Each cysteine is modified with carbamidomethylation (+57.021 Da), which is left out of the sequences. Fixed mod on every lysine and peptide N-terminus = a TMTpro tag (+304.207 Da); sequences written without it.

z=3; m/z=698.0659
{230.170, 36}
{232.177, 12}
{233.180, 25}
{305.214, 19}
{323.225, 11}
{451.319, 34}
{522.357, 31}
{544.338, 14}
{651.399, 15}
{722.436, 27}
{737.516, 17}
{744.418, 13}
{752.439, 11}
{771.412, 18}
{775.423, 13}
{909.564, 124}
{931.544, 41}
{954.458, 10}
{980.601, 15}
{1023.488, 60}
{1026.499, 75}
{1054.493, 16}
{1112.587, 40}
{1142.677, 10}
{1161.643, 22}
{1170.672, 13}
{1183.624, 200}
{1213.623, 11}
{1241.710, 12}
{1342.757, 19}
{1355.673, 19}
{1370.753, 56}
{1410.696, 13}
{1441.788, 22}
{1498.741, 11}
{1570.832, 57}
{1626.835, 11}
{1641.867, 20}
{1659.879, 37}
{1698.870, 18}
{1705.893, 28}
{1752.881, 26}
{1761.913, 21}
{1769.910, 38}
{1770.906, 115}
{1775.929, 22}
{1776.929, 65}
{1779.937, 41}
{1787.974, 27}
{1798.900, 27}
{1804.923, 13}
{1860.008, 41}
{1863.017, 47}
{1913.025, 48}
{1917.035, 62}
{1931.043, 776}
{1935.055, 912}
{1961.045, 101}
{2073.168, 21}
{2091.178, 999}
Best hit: unidentified
Measured neutral mass: 2091.176 Da

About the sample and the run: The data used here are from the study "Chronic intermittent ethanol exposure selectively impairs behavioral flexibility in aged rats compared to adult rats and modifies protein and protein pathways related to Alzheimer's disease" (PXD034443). The origin of the sample is Rattus norvegicus. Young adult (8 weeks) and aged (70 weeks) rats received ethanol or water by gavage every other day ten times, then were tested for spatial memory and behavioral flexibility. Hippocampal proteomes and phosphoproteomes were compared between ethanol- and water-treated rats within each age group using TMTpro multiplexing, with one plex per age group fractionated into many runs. Experimental condition: material: hippocampus; time: aged (70 weeks old at start); tmt mix: ethanol gavage and water gavage rats; fraction: 24. The sample was digested using trypsin. Source instrument: Q Exactive HF.